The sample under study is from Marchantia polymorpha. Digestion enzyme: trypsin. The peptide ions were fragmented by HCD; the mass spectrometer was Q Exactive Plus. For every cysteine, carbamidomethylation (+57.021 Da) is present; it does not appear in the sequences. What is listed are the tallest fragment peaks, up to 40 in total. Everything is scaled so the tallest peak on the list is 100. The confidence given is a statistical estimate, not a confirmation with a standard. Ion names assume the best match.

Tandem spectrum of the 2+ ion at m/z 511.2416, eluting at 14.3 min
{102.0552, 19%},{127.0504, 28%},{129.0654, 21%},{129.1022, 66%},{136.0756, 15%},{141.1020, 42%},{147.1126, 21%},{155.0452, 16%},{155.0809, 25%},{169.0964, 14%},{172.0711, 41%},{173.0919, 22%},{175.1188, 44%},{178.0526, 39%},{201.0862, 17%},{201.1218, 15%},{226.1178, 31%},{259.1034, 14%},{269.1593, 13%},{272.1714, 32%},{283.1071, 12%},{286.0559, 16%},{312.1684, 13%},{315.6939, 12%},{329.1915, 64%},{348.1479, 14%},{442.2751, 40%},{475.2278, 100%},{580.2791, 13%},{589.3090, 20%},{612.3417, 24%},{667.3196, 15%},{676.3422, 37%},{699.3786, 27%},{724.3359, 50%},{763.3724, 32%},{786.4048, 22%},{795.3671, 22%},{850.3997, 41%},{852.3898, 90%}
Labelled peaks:
- 175.1188: y1
- 272.1714: y2
- 329.1915: y3
- 442.2751: y4
- 589.3090: y5
- 676.3422: y6
- 763.3724: y7
- 850.3997: y8
- 172.0711: b2
- 259.1034: b3
- 312.1684: y3-NH3
- 612.3417: y6-CH4SO
- 699.3786: y7-CH4SO
- 786.4048: y8-CH4SO
- 155.0452: b2-NH3
ID: GNSSSM[Oxidation]IGPR
Confidence: 99%
Modified residues: oxidation on M6
Theoretical neutral mass: 1020.4658 Da
Mass error: +2.7 ppm
Share of listed intensity explained: 39%
Bonds covered: 8 of 9
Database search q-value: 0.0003
Protein: Mediator complex subunit 14 (AXG93_1409s1250, A0A176WHZ1)
Location: 1096-1105
Species: Marchantia polymorpha
Precursor neutral mass: 1020.469 Da